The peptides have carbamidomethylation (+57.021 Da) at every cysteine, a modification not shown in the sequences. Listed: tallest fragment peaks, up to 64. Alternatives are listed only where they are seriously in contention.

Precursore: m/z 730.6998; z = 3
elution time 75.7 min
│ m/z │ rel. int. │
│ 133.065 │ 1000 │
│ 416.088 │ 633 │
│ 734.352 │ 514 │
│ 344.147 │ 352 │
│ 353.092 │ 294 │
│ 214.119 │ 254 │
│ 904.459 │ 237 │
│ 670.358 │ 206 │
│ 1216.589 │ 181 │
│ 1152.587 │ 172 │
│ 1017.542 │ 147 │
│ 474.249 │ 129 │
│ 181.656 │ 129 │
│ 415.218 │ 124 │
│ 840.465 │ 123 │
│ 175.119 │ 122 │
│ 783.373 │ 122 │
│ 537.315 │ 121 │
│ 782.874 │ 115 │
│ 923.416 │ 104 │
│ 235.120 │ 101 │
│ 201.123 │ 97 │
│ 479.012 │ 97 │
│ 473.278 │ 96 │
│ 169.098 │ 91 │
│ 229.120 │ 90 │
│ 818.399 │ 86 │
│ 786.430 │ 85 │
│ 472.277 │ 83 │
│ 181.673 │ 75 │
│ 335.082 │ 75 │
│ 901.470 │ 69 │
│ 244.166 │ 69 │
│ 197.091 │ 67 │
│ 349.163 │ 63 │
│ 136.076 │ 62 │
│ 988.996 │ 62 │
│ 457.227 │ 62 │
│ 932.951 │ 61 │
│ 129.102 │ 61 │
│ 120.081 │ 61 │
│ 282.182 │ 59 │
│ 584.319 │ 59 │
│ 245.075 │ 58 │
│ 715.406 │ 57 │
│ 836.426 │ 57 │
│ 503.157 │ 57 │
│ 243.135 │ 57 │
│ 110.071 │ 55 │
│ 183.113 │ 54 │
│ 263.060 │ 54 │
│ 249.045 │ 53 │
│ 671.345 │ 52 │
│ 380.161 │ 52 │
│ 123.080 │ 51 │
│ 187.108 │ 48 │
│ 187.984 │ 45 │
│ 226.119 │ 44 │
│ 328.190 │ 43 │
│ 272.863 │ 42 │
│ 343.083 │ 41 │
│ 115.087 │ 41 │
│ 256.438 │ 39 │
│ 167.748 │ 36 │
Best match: VNIEVAPHNPAM[+15.9949]DALQPAMR
Estimated probability: 0.99
Theoretical neutral mass: 2189.0721 Da
Error: +2.5 ppm
Matched intensity: 31%
Backbone bonds with an ion: 10 of 19
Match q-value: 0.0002
Neutral mass: 2189.078 Da
Residues whose order the peaks leave open: V1-N2, I3-V5, H8-N9, P10-M12, L15-Q16, P17-M19
Peak assignments: 110.071 (H immonium), 175.119 (y1), 197.091 (b2-NH3), 214.119 (b2), 229.120 (y4-NH3++), 349.163 (PHN internal), 457.227 (y4-NH3), 474.249 (y4), 537.315 (b5-H2O), 715.406 (y6), 734.352 (y13++), 782.874 (y14++), 783.373 (y14++ M+1), 786.430 (y7), 818.399 (y15++), 901.470 (y8), 988.996 (y18++), 1152.587 (y11-CH4SO), 1216.589 (y11)

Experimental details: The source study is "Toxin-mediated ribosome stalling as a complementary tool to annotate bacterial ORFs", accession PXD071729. Taxon: Mycobacterium tuberculosis H37Rv. Peptides were produced with trypsin as the protease. The peptides were measured on Orbitrap Eclipse.